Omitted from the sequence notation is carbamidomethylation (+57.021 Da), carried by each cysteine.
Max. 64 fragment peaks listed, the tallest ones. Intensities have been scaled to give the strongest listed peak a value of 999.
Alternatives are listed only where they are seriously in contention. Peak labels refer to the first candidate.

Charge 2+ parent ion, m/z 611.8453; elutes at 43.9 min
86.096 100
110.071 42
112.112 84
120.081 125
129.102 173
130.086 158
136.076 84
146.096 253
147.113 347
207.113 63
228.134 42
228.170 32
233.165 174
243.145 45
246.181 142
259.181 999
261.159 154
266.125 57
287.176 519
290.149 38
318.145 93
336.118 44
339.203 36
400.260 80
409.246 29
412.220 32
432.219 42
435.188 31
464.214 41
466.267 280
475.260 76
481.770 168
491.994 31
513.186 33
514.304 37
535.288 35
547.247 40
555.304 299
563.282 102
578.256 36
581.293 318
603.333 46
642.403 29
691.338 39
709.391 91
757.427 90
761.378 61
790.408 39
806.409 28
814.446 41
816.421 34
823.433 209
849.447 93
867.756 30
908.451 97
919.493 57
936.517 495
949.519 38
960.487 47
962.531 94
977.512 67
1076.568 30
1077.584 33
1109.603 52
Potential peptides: unidentified
Measured neutral mass: 1221.676 Da

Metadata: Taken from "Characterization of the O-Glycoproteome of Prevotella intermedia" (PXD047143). Source species: Prevotella intermedia ATCC 25611 = DSM 20706. Sample conditions: strain: ATCC 25611. The protein sample was treated with trypsin for digestion. Acquired on Orbitrap Fusion Lumos.